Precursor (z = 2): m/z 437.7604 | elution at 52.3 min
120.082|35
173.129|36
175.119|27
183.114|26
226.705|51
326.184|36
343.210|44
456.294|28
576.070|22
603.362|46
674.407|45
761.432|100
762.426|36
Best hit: ISAFLPAR (about even) / LSAFLPAR (about even)
The sequence fits with Ile and with Leu.
Matched peaks for the leading candidate: {"imm(F)": 120.082, "a2": 173.129, "y1": 175.119, "b2-18": 183.114, "y3-17": 326.184, "y3": 343.210, "y4": 456.294, "y5": 603.362, "y6": 674.407, "y7": 761.432}

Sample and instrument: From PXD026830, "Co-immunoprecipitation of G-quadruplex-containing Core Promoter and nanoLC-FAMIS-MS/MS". Derived from Homo sapiens. Experimental condition: strain: HEK293T; material: nuclear extract; extract: pull-down with biotinylated G4-containing core promoter DNA; treatment: TMPyP4; dose: 20 µM. Digestion protease: trypsin. Instrument: Orbitrap Exploris 480, HCD.